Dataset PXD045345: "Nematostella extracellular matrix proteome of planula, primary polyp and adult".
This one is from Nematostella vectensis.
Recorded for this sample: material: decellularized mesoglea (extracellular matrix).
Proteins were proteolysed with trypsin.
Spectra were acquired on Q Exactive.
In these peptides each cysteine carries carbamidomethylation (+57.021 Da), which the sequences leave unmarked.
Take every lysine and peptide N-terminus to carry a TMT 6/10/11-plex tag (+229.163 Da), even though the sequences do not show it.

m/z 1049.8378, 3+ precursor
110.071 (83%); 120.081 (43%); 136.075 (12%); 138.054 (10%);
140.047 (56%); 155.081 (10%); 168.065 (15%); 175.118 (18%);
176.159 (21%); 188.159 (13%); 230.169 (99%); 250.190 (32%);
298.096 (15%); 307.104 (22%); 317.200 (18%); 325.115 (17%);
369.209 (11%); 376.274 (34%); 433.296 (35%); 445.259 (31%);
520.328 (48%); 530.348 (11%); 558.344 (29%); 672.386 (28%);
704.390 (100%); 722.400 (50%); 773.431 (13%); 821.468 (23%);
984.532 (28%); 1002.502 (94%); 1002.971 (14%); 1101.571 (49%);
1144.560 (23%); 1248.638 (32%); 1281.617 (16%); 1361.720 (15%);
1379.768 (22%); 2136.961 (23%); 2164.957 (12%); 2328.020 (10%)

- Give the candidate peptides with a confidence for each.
  SQLNTNDVFIMDSGDHCYVW[Oxidation]SGK
Est. probability: 99%

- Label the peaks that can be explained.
  110.071: immonium H | 120.081: immonium F | 136.075: immonium Y | 230.169: intact tag | 298.096: int(HC) | 317.200: b1 | 376.274: y1 | 433.296: y2 | 445.259: b2 | 520.328: y3 | 530.348: a3 | 558.344: b3 | 672.386: b4 | 704.390: y4-H2O | 722.400: y4 | 773.431: b5 | 821.468: y5 | 984.532: y6 | 1002.502: b7 | 1101.571: b8 | 1144.560: y7 | 1248.638: b9 | 1281.617: y8 | 1361.720: b10

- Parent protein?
  Gelsolin-like domain-containing protein (NEMVEDRAFT_v1g98719, A7RZ87), residues 305 to 327.

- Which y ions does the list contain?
  y1, y2, y3, y4, y5, y6, y7 and y8.